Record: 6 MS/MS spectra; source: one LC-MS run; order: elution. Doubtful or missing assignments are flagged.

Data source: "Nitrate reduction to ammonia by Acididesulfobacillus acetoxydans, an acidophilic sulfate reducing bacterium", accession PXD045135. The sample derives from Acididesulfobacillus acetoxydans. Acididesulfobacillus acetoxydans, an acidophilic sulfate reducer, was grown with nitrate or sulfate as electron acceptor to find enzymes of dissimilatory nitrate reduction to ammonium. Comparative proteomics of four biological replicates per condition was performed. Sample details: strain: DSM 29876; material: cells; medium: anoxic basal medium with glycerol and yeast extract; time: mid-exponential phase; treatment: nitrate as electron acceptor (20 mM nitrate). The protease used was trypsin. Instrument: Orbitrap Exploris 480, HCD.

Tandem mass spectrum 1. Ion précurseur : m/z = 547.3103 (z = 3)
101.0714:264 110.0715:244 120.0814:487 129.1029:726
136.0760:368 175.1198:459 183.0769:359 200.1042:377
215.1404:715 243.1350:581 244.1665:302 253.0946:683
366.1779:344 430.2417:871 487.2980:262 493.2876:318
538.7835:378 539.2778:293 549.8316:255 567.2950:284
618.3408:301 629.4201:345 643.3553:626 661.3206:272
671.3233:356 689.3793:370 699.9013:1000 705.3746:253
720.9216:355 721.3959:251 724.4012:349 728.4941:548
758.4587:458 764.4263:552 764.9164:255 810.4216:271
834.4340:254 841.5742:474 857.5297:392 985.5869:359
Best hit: AQNDLLQVQVDKLR - 0.90
PTMs: none | Share of listed intensity explained: 24% | Precursor neutral mass: 1638.909 Da
Peak identities:
- immonium Q, 101.0714
- y1, 175.1198
- b2-NH3, 183.0769
- b2, 200.1042
- y8++, 493.2876
- y9++, 549.8316
- y12++, 720.9216
- b13-H2O++, 724.4012
- y6, 758.4587
- y7, 857.5297
- y8, 985.5869

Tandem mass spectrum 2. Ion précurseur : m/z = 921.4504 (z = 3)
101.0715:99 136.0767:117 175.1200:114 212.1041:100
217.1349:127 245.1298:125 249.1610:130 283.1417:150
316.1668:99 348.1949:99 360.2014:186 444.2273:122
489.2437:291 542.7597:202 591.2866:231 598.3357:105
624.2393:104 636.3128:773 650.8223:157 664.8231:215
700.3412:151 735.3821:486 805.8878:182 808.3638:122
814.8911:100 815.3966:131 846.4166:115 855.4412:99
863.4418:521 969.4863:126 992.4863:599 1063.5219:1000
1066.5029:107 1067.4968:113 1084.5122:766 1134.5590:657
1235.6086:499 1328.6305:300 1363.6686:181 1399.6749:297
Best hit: LYALHEQNDPFAQTAAEQVFENAR - 0.99
PTMs: none | Share of listed intensity explained: 94% | Precursor neutral mass: 2761.329 Da
Peak identities:
- immonium Q, 101.0715
- immonium Y, 136.0767
- y1, 175.1200
- internal PF-CO, 217.1349
- internal PF, 245.1298
- a2, 249.1610
- internal PFA, 316.1668
- b3, 348.1949
- y3, 360.2014
- internal PFAQ, 444.2273
- y4, 489.2437
- b9++, 542.7597
- b10++, 591.2866
- b5, 598.3357
- y5, 636.3128
- b11++, 664.8231
- b12++, 700.3412
- y6, 735.3821
- b14-H2O++, 805.8878
- b14++, 814.8911
- b14++ M+1, 815.3966
- y7-NH3, 846.4166
- b7, 855.4412
- y7, 863.4418
- b8, 969.4863
- y8, 992.4863
- y9, 1063.5219
- b9-H2O, 1066.5029
- b9-H2O M+1, 1067.4968
- b9, 1084.5122
- y10, 1134.5590
- y11, 1235.6086
- b11, 1328.6305
- y12, 1363.6686
- b12, 1399.6749

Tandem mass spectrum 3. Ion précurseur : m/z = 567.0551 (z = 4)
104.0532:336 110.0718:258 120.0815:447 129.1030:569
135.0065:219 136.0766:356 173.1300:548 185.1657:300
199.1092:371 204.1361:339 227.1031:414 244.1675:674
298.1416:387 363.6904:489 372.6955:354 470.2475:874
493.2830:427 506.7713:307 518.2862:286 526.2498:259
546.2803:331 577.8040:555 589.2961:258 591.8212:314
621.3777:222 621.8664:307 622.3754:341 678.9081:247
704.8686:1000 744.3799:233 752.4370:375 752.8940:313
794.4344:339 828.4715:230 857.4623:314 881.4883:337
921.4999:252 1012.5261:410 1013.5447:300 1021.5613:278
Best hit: TVHAHPTLPEAVMEAAHGVLGK - 0.90
PTMs: none | Share of listed intensity explained: 64% | Precursor neutral mass: 2264.191 Da
Peak identities:
- immonium M, 104.0532
- immonium H, 110.0718
- y1-H2O, 129.1030
- a2, 173.1300
- internal PT, 199.1092
- y2, 204.1361
- internal PE, 227.1031
- internal PEA, 298.1416
- b7-H2O++, 363.6904
- b7++, 372.6955
- y14+++, 470.2475
- y10++, 506.7713
- a5, 518.2862
- b5, 546.2803
- b11++, 577.8040
- y12++, 591.8212
- y14++, 704.8686
- b7, 744.3799
- y8, 752.4370
- y15-NH3++, 752.8940
- b8, 857.4623
- y9, 881.4883
- y10, 1012.5261

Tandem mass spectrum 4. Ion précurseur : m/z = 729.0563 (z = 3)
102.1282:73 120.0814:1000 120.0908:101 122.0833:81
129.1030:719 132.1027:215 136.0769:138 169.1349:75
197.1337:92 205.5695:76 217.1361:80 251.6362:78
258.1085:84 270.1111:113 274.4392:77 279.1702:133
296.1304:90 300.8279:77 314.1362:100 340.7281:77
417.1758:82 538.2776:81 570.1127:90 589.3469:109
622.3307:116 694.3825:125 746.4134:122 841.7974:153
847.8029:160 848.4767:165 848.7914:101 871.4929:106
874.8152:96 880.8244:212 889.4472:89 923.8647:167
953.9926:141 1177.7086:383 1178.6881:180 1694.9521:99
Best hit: TKYTSLKELLPESFGPDFL - 0.60
Precursor neutral mass: 2184.147 Da
Peak identities:
- immonium F, 120.0814
- y1, 132.1027
- immonium Y, 136.0769
- internal GPD, 270.1111
- y2, 279.1702
- internal PES, 314.1362
- internal FGPD, 417.1758
- b10++, 589.3469
- b6, 694.3825
- b17++, 953.9926

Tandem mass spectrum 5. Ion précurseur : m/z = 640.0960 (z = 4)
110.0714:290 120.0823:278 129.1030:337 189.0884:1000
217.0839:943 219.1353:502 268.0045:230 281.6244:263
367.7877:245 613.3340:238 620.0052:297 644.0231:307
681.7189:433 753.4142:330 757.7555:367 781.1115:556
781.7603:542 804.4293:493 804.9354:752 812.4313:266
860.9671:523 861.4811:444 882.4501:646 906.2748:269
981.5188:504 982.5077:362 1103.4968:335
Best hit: SEADILAHLGAVTGQIVEHELQAR - 0.90
PTMs: none | Share of listed intensity explained: 54% | Precursor neutral mass: 2556.355 Da
Peak identities:
- immonium H, 110.0714
- a2, 189.0884
- b2, 217.0839
- y17+++, 620.0052
- y6, 753.4142
- y22+++, 781.1115
- y15++, 804.4293
- y15++ M+1, 804.9354
- y16++, 860.9671
- y7, 882.4501
- y8, 981.5188

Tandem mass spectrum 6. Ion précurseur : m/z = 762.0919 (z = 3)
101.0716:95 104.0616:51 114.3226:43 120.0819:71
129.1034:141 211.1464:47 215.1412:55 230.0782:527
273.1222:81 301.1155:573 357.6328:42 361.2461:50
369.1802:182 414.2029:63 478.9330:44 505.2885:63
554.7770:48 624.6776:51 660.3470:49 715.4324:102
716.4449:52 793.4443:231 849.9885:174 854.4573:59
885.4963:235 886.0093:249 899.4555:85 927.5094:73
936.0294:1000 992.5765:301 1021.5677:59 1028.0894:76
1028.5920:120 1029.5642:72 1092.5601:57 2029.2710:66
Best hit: DNAITALLETFRHSPIGSTLK - 0.90
PTMs: none | Share of listed intensity explained: 74% | Precursor neutral mass: 2283.254 Da
Peak identities:
- immonium F, 120.0819
- y1-H2O, 129.1034
- internal PI, 211.1464
- internal IT, 215.1412
- b2, 230.0782
- a3, 273.1222
- b3, 301.1155
- y3, 361.2461
- b4, 414.2029
- y7, 715.4324
- y14++, 793.4443
- y15++, 849.9885
- y16++, 885.4963
- y17-NH3++, 927.5094
- y17++, 936.0294
- y18++, 992.5765
- y19++, 1028.0894
- y19++ M+1, 1028.5920